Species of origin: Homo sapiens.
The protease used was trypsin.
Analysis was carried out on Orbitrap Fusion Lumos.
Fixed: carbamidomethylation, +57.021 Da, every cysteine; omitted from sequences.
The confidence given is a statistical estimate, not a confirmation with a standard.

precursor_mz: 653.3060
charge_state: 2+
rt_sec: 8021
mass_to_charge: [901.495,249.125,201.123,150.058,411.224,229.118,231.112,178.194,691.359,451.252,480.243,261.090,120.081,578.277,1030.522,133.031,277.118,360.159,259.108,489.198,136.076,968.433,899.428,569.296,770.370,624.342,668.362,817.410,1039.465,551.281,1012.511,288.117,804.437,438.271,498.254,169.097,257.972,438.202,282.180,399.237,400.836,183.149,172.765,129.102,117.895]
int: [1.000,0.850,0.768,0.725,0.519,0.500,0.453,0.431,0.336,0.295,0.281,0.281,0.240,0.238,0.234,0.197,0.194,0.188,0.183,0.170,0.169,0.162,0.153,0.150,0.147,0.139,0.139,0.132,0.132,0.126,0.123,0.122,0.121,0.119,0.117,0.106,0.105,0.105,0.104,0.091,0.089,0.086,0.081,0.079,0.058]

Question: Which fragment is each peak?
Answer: y1 +M at 150.058, y2 +V at 249.125, y8 at 817.410, b2 +DL at 229.118, b3 +M at 360.159, b4 +E at 489.198, b7 +PAL at 770.370, b8 +E at 899.428, b9-H2O at 968.433, b10-H2O at 1039.465, a2 at 201.123, internal PAL at 282.180, internal ESA at 288.117, internal EPAL at 411.224, internal PALES at 498.254

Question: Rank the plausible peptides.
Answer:
- DLMEPALESAVM - firm, 99%

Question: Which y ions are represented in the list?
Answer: y1, y2 and y8.

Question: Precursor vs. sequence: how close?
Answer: Calc. m/z 653.3069, error -1.4 ppm.

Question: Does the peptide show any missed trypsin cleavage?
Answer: It has none.

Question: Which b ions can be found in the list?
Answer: b2, b3, b4, b7 and b8.